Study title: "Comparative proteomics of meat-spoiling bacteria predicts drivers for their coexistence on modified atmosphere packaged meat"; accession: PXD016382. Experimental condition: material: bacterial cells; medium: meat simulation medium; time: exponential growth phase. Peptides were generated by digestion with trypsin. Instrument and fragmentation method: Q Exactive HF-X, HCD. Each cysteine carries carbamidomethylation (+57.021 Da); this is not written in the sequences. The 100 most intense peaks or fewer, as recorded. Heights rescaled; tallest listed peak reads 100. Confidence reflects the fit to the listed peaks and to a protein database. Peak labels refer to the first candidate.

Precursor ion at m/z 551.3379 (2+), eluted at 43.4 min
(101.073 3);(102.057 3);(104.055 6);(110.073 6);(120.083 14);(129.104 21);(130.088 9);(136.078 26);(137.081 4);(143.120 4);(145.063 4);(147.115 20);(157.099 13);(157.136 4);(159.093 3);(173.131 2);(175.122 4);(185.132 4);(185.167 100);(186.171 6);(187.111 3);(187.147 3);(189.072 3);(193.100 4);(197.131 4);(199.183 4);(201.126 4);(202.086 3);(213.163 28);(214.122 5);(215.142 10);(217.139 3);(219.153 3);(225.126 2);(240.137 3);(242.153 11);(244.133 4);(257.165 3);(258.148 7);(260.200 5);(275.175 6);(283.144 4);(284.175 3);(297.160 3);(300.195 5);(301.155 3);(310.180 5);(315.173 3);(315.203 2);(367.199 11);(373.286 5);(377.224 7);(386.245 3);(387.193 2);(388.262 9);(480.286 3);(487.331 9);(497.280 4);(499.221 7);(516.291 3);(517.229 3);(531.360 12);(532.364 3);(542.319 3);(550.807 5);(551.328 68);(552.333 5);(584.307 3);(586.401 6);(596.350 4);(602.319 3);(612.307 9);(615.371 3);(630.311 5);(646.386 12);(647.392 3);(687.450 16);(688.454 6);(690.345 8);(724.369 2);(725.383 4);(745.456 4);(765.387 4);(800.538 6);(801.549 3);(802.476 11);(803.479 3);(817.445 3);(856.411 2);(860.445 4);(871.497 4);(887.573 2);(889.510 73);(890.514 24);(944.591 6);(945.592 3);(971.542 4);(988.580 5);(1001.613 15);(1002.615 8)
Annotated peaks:
147.12  y1 +K
260.20  y2 +I
373.29  y3 +I
531.36  y5 +GT
646.39  y6 +D
745.46  y7 +V
802.48  y8 +G
889.51  y9 +S
988.58  y10 +V
213.16  b2 +LV
300.20  b3 +S
129.10  y1-H2O
130.09  y1-NH3
871.50  y9-H2O
185.17  a2
145.06  internal SG
157.10  internal GV
187.11  internal VS
187.15  internal TI-CO
197.13  internal TI-H2O
215.14  internal TI
244.13  internal VSG
387.19  internal DGTI
186.17  a2 iso1
532.36  y5 iso1
647.39  y6 iso1
803.48  y8 iso1
890.51  y9 iso1
Interpretation: LVSGVDGTIIK, 0.99
Modified residues: none; Chemical formula: C49H88N12O16; Monoisotopic mass: 1100.6441 Da; Explained intensity: 48%; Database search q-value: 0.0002; Source protein: Two-component system regulatory protein YycI (yycI, A0AAW9K238); Order not shown by the fragments: G7-T8